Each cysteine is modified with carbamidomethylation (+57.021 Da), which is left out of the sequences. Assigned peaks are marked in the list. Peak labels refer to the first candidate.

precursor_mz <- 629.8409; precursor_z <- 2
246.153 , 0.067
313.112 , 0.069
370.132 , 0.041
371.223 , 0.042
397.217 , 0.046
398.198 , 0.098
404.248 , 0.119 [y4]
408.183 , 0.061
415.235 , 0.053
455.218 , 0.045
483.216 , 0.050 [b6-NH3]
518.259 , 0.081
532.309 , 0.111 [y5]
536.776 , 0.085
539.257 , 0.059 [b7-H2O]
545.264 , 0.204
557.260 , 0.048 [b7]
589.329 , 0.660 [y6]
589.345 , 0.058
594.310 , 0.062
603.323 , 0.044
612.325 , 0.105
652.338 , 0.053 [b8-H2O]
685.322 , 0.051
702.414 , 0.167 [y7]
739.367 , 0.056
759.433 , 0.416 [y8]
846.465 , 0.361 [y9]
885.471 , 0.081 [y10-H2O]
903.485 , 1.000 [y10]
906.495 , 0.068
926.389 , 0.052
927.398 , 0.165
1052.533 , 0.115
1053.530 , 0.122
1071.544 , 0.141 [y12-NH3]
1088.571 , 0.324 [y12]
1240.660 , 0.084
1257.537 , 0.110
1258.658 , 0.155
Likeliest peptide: GIGQGSGIGQGSIK (high)
Modified residues: none; Error: -0.4 ppm; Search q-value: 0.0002

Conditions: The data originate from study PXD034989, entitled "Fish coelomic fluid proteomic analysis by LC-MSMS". Protease for the digest: trypsin. Tandem mass spectra were obtained on timsTOF Pro.